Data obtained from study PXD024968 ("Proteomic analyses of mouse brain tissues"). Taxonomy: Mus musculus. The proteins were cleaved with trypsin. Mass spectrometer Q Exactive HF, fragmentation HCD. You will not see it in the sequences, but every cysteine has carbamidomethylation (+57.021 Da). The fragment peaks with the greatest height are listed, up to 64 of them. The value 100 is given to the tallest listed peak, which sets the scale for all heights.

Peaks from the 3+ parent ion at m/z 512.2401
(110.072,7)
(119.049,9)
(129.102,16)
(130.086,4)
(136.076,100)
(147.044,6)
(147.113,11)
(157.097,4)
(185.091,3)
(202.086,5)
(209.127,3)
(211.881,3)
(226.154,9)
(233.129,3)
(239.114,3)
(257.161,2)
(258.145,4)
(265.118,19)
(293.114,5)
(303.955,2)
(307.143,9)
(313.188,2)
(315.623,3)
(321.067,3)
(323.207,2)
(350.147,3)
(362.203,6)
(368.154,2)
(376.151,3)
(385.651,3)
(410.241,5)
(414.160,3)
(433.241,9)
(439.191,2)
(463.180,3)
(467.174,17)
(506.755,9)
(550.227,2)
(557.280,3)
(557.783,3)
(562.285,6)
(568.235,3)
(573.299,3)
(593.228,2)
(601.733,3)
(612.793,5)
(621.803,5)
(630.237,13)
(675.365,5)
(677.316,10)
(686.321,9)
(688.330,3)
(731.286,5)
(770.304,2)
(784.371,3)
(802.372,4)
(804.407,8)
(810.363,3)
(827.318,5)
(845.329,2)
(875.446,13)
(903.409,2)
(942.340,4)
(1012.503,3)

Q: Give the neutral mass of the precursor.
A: With 1.00728 as the proton mass, (m/z − 1.00728) × 3 = 1533.698 Da.

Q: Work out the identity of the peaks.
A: 147.113 y1, 362.203 y3, 433.241 y4, 562.285 y5, 675.365 y6, 804.407 y7, 875.446 y8, 1012.503 y9, 506.755 y9²⁺, 557.280 y10²⁺, 621.803 y11²⁺, 686.321 y12²⁺, 293.114 b2, 129.102 y1-H2O, 130.086 y1-NH3, 257.161 y2-H2O, 258.145 y2-NH3, 612.793 y11-H2O²⁺, 677.316 y12-H2O²⁺, 265.118 a2, 239.114 internal TH, 350.147 internal ETH-H2O, 368.154 internal ETH, 439.191 internal ETHA, 110.072 immonium H, 136.076 immonium Y, 557.783 y10²⁺ iso1

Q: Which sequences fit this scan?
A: YEETHAELEASQK - 0.99
Looks chimeric with: KPSPYDGGTYCCK (3+), giving 226.154 b2, 307.143 y2, 313.188 b3, 410.241 b4, 467.174 y3, 573.299 b5, 630.237 y4, 688.330 b6, 731.286 y5, 802.372 b8, 845.329 y7